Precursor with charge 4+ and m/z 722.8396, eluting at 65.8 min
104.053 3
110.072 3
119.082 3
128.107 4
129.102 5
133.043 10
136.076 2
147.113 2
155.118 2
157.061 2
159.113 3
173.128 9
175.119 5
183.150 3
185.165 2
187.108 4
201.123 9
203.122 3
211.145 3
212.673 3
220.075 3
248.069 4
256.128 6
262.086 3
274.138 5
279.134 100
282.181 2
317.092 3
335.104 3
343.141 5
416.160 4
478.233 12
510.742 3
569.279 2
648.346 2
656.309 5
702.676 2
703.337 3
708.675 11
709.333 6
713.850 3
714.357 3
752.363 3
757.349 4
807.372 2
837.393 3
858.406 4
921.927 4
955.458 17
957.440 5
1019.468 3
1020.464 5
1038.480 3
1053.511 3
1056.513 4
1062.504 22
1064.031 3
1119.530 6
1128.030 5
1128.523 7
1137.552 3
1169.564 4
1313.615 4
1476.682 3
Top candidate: VTC[Carbamidomethyl]SSVMPLATQHYGEATPTTSHQER - almost certain, 99%
Modified residues: carbamidomethylation on C3; Molecular formula: C120H190N36O43S2; Calculated monoisotopic mass: 2887.3229 Da; Precursor error: +2.2 ppm; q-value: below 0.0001; Protein: Erythrocyte membrane protein band 4.1 like 1 (Epb41l1, E9PV14); Species: Mus musculus; Observed mass: 2887.329 Da
Explained peaks: 104.053 (imm M), 110.072 (imm H), 133.043 (imm C(cam)), 136.076 (imm Y), 159.113 (internal SV-CO), 173.128 (a2), 175.119 (y1), 183.150 (internal PL-CO), 187.108 (internal SV), 201.123 (b2), 211.145 (internal PL), 220.075 (internal C[Carbamidomethyl]S-CO), 248.069 (internal C[Carbamidomethyl]S), 256.128 (internal SSV-H2O), 262.086 (internal TC[Carbamidomethyl]), 274.138 (internal SSV), 282.181 (internal PLA), 317.092 (internal C[Carbamidomethyl]SS-H2O), 335.104 (internal C[Carbamidomethyl]SS), 343.141 (b3-H2O), 478.233 (y8 2+), 569.279 (y4), 648.346 (internal PLATQH), 656.309 (y5), 708.675 (y19 3+), 752.363 (y20 3+), 757.349 (y6), 807.372 (y14 2+), 858.406 (y7), 921.927 (y16 2+), 955.458 (y8), 957.440 (y17 2+), 1053.511 (y19-H2O 2+), 1056.513 (y9), 1062.504 (y19 2+), 1119.530 (y20-NH3 2+), 1128.030 (y20 2+), 1128.523 (y20 2+ isotope), 1313.615 (y12), 1476.682 (y13)

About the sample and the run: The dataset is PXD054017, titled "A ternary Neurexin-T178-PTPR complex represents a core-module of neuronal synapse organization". Species in the dataset: Mus musculus and Rattus norvegicus. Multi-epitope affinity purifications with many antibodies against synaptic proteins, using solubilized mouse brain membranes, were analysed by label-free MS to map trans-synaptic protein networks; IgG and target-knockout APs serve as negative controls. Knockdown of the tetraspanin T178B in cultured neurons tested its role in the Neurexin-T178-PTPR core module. Conditions of this sample: material: brain membrane fraction; treatment: none (input membranes); method: Q Exactive HF-X, HCD top25. For digestion, trypsin was used. The method of fragmentation was HCD.